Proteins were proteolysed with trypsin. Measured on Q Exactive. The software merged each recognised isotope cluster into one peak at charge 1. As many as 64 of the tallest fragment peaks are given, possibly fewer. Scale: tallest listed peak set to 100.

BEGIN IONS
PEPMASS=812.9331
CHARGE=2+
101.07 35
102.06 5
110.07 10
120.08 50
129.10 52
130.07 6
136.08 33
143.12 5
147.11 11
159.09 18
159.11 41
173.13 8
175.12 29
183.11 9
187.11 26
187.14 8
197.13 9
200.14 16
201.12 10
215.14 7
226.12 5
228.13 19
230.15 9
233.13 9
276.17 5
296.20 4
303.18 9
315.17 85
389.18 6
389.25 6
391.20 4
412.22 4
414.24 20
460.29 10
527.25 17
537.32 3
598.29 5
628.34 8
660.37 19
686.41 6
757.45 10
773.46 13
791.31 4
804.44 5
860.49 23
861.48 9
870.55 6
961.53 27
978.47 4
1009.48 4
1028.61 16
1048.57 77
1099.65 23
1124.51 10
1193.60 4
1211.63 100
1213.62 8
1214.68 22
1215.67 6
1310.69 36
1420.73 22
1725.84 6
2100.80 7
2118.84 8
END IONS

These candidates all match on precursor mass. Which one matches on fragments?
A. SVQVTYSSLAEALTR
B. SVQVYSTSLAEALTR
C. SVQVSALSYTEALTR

Answer: B
Matched b and y ions by option: 12 for A, 14 for B and 9 for C.

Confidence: near certain, 99%
Ions assigned:
| m/z | ion |
|---|---|
| 101.07 | immonium Q |
| 102.06 | immonium E |
| 136.08 | immonium Y |
| 159.11 | a2 |
| 173.13 | int SL-28 |
| 175.12 | y1 |
| 183.11 | int SL-18 |
| 187.11 | b2 |
| 187.14 | int LT-28 |
| 197.13 | int LT-18 |
| 200.14 | int VQ-28 |
| 201.12 | int SL |
| 215.14 | int LT |
| 228.13 | int VQ |
| 276.17 | y2 |
| 315.17 | b3 |
| 389.25 | y3 |
| 391.20 | int QVY |
| 414.24 | b4 |
| 460.29 | y4 |
| 660.37 | y6 |
| 773.46 | y7 |
| 860.49 | y8 |
| 961.53 | y9 |
| 1048.57 | y10 |
| 1211.63 | y11 |
| 1310.69 | y12 |